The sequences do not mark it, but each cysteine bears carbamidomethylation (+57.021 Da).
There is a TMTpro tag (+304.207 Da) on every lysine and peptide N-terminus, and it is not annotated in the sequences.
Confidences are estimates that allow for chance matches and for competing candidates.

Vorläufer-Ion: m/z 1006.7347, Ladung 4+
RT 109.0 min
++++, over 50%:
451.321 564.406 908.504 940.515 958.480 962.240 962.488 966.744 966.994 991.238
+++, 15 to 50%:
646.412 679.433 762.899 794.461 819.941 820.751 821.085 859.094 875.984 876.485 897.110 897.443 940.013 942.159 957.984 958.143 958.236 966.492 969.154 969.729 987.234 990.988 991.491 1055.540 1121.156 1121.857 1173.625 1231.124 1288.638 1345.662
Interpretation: LIDSVYEERDIIQHNTNDDNS(ph)LM(ox)NDDIK
Posterior probability: 0.60
Alternative assignments: LIDSVYEERDIIQHNT(ph)NDDNSLM(ox)NDDIK (0.30)
Protein: Vacuolar fusion protein MON1, putative (PF3D7_1352800, Q8IDH2)
Protein positions: 31-58
Taxon: Plasmodium falciparum
Neutral mass: 4022.910 Da
Labelled peaks, assuming the first:
  451.321 y1+
  564.406 y2+
  679.433 y3+
  794.461 y4+
  908.504 y5+
  1055.540 y6+
  646.412 b3+
  762.899 b10++
  875.984 b12++
  940.013 b13++
  820.751 b18+++
  859.094 b19+++
  897.110 b20+++
  821.085 b18+++ M+1
  876.485 b12++ M+1
  897.443 b20+++ M+1
  940.515 b13++ M+1

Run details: The specimen is from Plasmodium falciparum 3D7. Recorded for this sample: strain: 3D7; material: schizonts; treatment: compound 2 for 2 h then washout for 15 min; extract: phosphopeptides (SMOAC TiO2 and Fe-NTA), high pH reversed-phase fraction; tmt mix: PKG-GFP control, pkg T695A and pkg T695E lines (rapamycin treated), 3 biological x 2 technical replicates; fraction: 4. Proteolytic enzyme: trypsin. Acquired on Orbitrap Eclipse with CID.